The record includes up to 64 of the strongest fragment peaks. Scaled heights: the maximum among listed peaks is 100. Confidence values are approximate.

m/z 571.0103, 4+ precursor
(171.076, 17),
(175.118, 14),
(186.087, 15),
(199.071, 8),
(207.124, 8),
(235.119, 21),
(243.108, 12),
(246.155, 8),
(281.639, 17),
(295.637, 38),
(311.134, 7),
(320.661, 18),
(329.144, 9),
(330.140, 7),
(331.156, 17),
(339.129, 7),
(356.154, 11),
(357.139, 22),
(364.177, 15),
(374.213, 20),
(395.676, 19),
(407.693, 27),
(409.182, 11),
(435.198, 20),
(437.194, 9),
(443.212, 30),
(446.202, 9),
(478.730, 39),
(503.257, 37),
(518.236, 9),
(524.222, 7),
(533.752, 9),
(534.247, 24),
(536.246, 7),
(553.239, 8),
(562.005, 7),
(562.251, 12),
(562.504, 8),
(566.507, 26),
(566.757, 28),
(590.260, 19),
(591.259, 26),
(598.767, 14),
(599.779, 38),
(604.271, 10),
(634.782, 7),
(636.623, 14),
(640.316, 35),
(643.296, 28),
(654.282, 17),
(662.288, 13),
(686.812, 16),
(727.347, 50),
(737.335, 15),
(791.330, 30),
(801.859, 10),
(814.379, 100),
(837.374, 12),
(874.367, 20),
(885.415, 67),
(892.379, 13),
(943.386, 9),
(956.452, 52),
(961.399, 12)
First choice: QSGTPHAETSSGGQAASSHEQAR (confidence 0.99)
Mods: none | Monoisotopic mass: 2280.0115 Da | Error: +0.2 ppm | Share of listed intensity explained: 83% | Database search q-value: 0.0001 | Protein match: Filaggrin (FLG, P20930) | Protein's organism: Homo sapiens | Measured neutral mass: 2280.012 Da | Residues whose order the peaks leave open: Q1-T4, G12-Q14
Explained peaks: y1 at 175.118 | y2 at 246.155 | y3 at 374.213 | y4 at 503.257 | y5 at 640.316 | y5²⁺ at 320.661 | y6 at 727.347 | y6²⁺ at 364.177 | y7 at 814.379 | y7²⁺ at 407.693 | y8 at 885.415 | y8²⁺ at 443.212 | y9 at 956.452 | y9²⁺ at 478.730 | y12²⁺ at 599.779 | y13²⁺ at 643.296 | y14²⁺ at 686.812 | y15²⁺ at 737.335 | y16²⁺ at 801.859 | y17²⁺ at 837.374 | y18³⁺ at 604.271 | y19³⁺ at 636.623 | y10-H2O²⁺ at 533.752 | y10-NH3²⁺ at 534.247 | y13-NH3²⁺ at 634.782 | b2-NH3 at 199.071 | b4-H2O at 356.154 | b4-NH3 at 357.139 | b6-H2O²⁺ at 295.637 | b7-NH3 at 662.288 | b7-H2O²⁺ at 331.156 | b8-NH3 at 791.330 | b8-H2O²⁺ at 395.676 | b9-NH3 at 892.379 | b9-H2O²⁺ at 446.202 | b14-H2O²⁺ at 654.282 | precursor-H2O⁴⁺ at 566.507 | precursor-NH3⁴⁺ at 566.757 | internal GQ at 186.087 | internal PH-CO at 207.124 | internal PH at 235.119 | internal GGQ at 243.108 | internal EQA-H2O at 311.134 | internal EQA at 329.144 | internal SGGQ at 330.140 | internal PHAE at 435.198 | internal PHAET at 536.246

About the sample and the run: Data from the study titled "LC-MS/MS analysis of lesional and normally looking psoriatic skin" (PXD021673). Taxon: Homo sapiens. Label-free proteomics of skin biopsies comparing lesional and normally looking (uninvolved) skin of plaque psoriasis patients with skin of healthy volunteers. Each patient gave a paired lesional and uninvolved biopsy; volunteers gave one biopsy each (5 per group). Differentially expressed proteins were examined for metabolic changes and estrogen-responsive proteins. Sample details: material: healthy skin; clinical group: healthy volunteer. Cleaved with trypsin. Fragmentation was carried out by HCD, with Q Exactive as the instrument.